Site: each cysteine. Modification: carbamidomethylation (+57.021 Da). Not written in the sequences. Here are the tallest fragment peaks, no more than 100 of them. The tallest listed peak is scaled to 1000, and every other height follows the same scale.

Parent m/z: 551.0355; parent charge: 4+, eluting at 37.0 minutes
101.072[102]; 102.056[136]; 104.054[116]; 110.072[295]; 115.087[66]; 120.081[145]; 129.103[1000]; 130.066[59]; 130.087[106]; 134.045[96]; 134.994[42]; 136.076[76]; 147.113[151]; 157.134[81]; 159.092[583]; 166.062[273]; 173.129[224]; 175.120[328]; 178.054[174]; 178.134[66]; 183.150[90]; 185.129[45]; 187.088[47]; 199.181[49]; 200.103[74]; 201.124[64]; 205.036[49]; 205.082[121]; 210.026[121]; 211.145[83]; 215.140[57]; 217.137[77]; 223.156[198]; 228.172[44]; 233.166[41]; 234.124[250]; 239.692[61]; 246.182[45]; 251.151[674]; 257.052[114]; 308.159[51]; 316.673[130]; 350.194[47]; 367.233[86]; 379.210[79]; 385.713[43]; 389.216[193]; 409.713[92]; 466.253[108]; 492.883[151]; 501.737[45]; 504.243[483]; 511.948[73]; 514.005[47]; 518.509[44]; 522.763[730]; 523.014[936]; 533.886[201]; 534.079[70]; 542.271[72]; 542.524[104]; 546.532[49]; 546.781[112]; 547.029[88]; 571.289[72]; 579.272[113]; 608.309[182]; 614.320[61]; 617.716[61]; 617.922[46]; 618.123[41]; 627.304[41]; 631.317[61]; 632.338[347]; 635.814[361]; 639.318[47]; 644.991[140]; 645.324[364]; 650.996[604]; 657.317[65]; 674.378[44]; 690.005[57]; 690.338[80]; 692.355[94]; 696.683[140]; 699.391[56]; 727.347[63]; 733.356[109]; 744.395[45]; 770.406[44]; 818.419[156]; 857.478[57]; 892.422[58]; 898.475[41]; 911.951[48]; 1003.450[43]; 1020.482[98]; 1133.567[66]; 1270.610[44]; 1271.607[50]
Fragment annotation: y1 at 175.120, y3 at 389.216, y4 at 504.243, y5 at 632.338, y5(2+) at 316.673, y6 at 818.419, y6(2+) at 409.713, y7(2+) at 466.253, y12(3+) at 511.948, y15(3+) at 608.309, y16(3+) at 650.996, y17(3+) at 696.683, y17(4+) at 522.763, b2 at 251.151, b3 at 379.210, b10(2+) at 571.289, b11 at 1270.610, b11(2+) at 635.814, b12(2+) at 692.355, y5-NH3(2+) at 308.159, b11-NH3(2+) at 627.304, a2 at 223.156, precursor-H2O(4+) at 546.532, precursor-NH3(4+) at 546.781, immonium Q at 101.072, immonium E at 102.056, immonium H at 110.072, immonium F at 120.081, immonium W at 159.092, y17(4+) iso1 at 523.014, precursor-NH3(4+) iso1 at 547.029, b11 iso1 at 1271.607
ID: LHQSSDRFVAELWKDVDR
ID confidence: very strong, 99%
Formula: C97H149N29O30
Mass error: +4.7 ppm
Intensity explained: 53%
Bond coverage: 11 of 17
Source protein: Myosin-10 (MYH10, P35580)
Precursor neutral mass: 2200.113 Da

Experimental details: organism=Homo sapiens. Sample conditions: strain: HUVEC; material: endothelial cell lysate immunoprecipitate; treatment: VEGF; time: 10 min; extract: control IP (mouse IgG); method: nanoLC-MS/MS Q Exactive, label-free DDA. These are HCD spectra.